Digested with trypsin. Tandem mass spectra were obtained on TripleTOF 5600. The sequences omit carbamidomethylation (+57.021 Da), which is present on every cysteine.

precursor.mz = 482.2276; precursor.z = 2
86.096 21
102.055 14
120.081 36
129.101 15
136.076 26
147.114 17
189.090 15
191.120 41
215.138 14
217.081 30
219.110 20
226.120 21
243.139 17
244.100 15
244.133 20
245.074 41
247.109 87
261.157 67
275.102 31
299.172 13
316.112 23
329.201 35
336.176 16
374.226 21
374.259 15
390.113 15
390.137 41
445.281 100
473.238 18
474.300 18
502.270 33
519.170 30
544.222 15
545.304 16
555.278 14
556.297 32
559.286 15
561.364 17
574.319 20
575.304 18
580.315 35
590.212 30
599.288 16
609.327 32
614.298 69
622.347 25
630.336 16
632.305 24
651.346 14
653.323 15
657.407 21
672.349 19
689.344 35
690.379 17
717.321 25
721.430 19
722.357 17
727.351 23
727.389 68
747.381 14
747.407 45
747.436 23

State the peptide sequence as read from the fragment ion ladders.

Converting the precursor at m/z 482.2276 (2+) to neutral mass gives 962.441 Da.

Beginning at water plus a proton (19.018), read the y ions from the C-terminus:
y1 147.114: +128.096 = K
y2 261.157: +114.043 = N
y4 445.281: +184.124 = maybe A + L/I; order not shown
y5 574.319: +129.038 = E
y6 689.344: +115.025 = D
Last y -> MH+ (whole peptide): 274.10 = maybe H + H

Take a proton (1.007) as the start and read the b series from the N-terminus:
b? 275.102: +274.095 = a gap (residues unknown)
b? 390.137: +115.035 = D
b? 519.170: +129.033 = E
b? 590.212: +71.042 = A
Gap between the last b ion and the whole peptide (MH+, less water): 355.23 = a gap (residues unknown)

Given the precursor mass, the b ion at 590.212 and the y ion at 261.157 break bonds that are 113.09 apart: L/I

Partial sequence: [274.095 Da]DEALNK. Mass does not tell L from I, so L stands for either.

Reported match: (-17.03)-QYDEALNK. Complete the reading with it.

274.095 = (-17.03)-QY (calculated 274.095)
Whole peptide: calculated 962.435 Da, measured 962.441.

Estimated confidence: fairly confident
Fragment matches: 86.096 -> L/I immonium; 102.055 -> E immonium; 129.101 -> y1-H2O; 136.076 -> Y immonium; 147.114 -> y1; 244.133 -> y2-NH3; 247.109 -> a2; 261.157 -> y2; 275.102 -> b2; 299.172 -> int. ALN; 336.176 -> y6-H2O(2+); 390.137 -> b3; 445.281 -> y4; 519.170 -> b4; 574.319 -> y5; 590.212 -> b5; 689.344 -> y6